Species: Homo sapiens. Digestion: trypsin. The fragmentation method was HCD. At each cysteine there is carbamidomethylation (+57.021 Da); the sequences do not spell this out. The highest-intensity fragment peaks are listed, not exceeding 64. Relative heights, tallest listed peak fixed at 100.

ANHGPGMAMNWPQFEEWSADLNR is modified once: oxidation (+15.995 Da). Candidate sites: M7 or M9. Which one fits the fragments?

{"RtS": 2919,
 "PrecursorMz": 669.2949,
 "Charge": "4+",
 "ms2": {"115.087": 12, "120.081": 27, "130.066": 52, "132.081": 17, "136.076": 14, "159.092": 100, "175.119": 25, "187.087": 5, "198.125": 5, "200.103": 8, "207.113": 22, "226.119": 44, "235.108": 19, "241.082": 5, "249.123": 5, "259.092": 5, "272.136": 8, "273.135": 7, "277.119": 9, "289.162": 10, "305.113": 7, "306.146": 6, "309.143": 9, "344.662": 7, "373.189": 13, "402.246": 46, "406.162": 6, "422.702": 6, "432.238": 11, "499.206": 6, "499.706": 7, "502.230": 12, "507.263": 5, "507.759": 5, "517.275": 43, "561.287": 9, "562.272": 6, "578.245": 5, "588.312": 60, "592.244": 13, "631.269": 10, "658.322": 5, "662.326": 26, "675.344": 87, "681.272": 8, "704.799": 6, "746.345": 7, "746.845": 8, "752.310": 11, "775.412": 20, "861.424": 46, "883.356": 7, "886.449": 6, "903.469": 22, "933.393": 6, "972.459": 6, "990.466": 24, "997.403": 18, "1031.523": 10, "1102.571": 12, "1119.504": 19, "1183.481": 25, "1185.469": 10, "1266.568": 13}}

Judged by b7 at 681.272 and b8 at 752.310, the fit is to M7 and not to M9. The site of modification is M7; the peptide is ANHGPGM(ox)AMNWPQFEEWSADLNR.

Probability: 0.95
Ion assignments: 120.08 is imm F, 159.09 is imm W, 175.12 is y1, 198.13 is internal PQ-CO, 226.12 is internal PQ, 241.08 is internal EE-H2O, 249.12 is internal FE-CO, 259.09 is internal EE, 272.14 is y2-NH3, 277.12 is internal FE, 289.16 is y2, 373.19 is internal PQF, 402.25 is y3, 406.16 is internal FEE, 422.70 is y7-NH3^2, 499.21 is b10^2, 499.71 is b10^2+i, 502.23 is internal PQFE, 517.28 is y4, 588.31 is y5, 592.24 is b11^2, 631.27 is internal PQFEE, 658.32 is y6-NH3, 675.34 is y6, 681.27 is b7, 704.80 is b13^2, 746.35 is y12^2, 746.85 is y12^2+i, 752.31 is b8, 861.42 is y7, 883.36 is b9, 972.46 is y8-H2O, 990.47 is y8, 997.40 is b10, 1119.50 is y9, 1183.48 is b11, 1266.57 is y10
Looks chimeric with: AYAQQLTEWAR, 2+, precursor 668.84. Ions: 235.11 is b2, 306.15 is b3, 432.24 is y3, 662.33 is y5, 775.41 is y6, 903.47 is y7, 1031.52 is y8, 1102.57 is y9